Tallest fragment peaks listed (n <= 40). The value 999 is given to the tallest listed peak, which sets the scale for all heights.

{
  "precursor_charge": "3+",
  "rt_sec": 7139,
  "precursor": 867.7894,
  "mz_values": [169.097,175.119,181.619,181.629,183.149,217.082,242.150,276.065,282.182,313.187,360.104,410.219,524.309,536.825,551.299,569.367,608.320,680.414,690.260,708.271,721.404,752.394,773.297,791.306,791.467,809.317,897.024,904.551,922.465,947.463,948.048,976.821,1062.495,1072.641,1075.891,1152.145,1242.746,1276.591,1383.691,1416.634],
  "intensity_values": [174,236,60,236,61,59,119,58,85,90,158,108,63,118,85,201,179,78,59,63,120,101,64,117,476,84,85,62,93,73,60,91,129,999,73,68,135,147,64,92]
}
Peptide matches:
1) C[Carbamidomethyl]DSMTLTPGPWLGLPAIPAVTLYK	highly likely
Modifications: carbamidomethylation on C1 | Molecular formula: C120H189N27O33S2 | Calculated monoisotopic mass: 2600.3383 Da | Precursor mass error: +3.1 ppm | Matched intensity: 54% | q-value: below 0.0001 | Measured neutral mass: 2600.346 Da | Residues the ladder does not order: C1-D2, S3-L6, P8-L12, P15-A16, P18-V20, T21-K24
Annotated peaks: y10 = 1072.641, y7 = 791.467, int. PGPWLG = 608.320, int. PA = 169.097, y12 = 1242.746, y10²⁺ = 536.825, b7-H2O = 791.306, b13 = 1416.634, int. LPA = 282.182, int. PGPWL = 551.299, y17²⁺ = 897.024, b7 = 809.317, b6 = 708.271, y4 = 524.309, y8 = 904.551, b6-H2O = 690.260, b2 = 276.065

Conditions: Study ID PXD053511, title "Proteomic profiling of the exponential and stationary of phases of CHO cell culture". The sample is from Cricetulus griseus. Experimental condition: strain: CHO-K1GS (non-antibody producing); material: cell pellet; medium: CD FortiCHO with 4 mM L-glutamine; treatment: cycloheximide before harvest; dose: 100 µg/ml for 5 min; time: 96 h (exponential phase). The enzyme used for digestion was trypsin. Mass spectrometer: Orbitrap Eclipse. Fragmentation method: HCD.